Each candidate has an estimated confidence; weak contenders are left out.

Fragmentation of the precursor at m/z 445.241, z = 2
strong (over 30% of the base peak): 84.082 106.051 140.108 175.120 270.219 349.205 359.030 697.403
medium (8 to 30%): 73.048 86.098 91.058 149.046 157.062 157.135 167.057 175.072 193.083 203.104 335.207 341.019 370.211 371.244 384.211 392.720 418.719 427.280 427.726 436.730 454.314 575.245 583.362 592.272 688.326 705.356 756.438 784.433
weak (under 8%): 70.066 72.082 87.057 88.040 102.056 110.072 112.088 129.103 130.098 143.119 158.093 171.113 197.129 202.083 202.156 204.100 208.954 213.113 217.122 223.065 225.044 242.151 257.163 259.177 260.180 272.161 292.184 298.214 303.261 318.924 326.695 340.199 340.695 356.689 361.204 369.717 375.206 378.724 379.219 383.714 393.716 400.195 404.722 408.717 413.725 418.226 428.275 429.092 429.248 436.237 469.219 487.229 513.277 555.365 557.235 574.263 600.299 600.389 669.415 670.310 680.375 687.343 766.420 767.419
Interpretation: K[+56.0262]LRENSS
Posterior probability: 85%
Formula: C36H64N12O14; Calculated monoisotopic mass: 888.4665 Da; Bonds covered: 6 of 6; Protein: Leucine-rich PPR motif-containing protein, mitochondrial (LRPPRC, P42704); Residues: 1388-1394; Precursor neutral mass: 888.467 Da; Stretches of unproven order: none
Interpreted peaks: 86.098 -> imm. L/I | 87.057 -> imm. N | 88.040 -> y1-H2O | 102.056 -> imm. E | 106.051 -> y1 | 112.088 -> imm. R-NH3 | 157.135 -> a1 | 175.072 -> y2-H2O | 193.083 -> y2 | 270.219 -> a2 | 292.184 -> b4++ | 298.214 -> b2 | 340.199 -> b5-H2O++ | 340.695 -> b5-NH3++ | 349.205 -> b5++ | 383.714 -> b6-H2O++ | 384.211 -> b6-NH3++ | 392.720 -> b6++ | 400.195 -> internal-REN | 436.237 -> parent-H2O++ | 436.730 -> parent-NH3++ | 454.314 -> b3 | 487.229 -> internal-RENS | 513.277 -> internal-LREN | 555.365 -> a4 | 574.263 -> y5-H2O | 575.245 -> y5-NH3 | 583.362 -> b4 | 592.272 -> y5 | 680.375 -> b5-NH3 | 687.343 -> y6-H2O | 688.326 -> y6-NH3 | 697.403 -> b5 | 705.356 -> y6 | 756.438 -> a6 | 766.420 -> b6-H2O | 784.433 -> b6

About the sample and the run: The biological material was derived from Homo sapiens. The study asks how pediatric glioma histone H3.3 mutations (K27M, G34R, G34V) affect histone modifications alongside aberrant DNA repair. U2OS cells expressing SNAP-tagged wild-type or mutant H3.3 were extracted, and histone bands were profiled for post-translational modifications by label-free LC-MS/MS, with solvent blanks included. Recorded for this sample: strain: U2OS; material: cells (histone gel bands from total extract). Peptides were generated by digestion with trypsin. Peptides were fragmented with HCD and the spectra were recorded on Q Exactive HF.